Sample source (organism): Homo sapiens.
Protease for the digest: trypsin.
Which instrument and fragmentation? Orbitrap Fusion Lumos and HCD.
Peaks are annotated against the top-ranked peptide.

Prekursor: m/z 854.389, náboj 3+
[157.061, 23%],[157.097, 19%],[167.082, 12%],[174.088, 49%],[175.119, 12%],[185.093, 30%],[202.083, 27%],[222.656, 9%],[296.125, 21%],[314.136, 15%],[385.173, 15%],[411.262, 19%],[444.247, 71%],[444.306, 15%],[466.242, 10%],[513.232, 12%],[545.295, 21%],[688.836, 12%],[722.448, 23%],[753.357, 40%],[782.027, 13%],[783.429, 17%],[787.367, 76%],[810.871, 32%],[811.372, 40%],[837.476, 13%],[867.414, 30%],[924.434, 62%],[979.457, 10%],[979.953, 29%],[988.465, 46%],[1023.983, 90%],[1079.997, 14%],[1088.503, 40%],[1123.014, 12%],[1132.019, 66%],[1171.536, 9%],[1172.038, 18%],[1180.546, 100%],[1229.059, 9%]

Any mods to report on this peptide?
Reportable modification: yes; deamidation on N19.

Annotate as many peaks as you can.
int SP-CO 157.097, int SP-H2O 167.082, a2 174.088, y1 175.119, int SP 185.093, b2 202.083, y3^2 222.656, int PSE-H2O 296.125, int PSE 314.136, int PSEA 385.173, y3 444.306, y7^2 466.242, int PSEAQ 513.232, y11^2 688.836, y12^2 753.357, y20^3 787.367, y13^2 810.871, y13^2+i 811.372, y14^2 867.414, y15^2 924.434, y16-H2O^2 979.457, y16-NH3^2 979.953, y16^2 988.465, y17^2 1023.983, y18-NH3^2 1079.997, y18^2 1088.503, y19-H2O^2 1123.014, y19^2 1132.019, y20-H2O^2 1171.536, y20-NH3^2 1172.038, y20^2 1180.546

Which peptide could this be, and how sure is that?
NSPSEAQNLDENTTEGWEN[+0.9840]RIR
Estimated probability: 0.98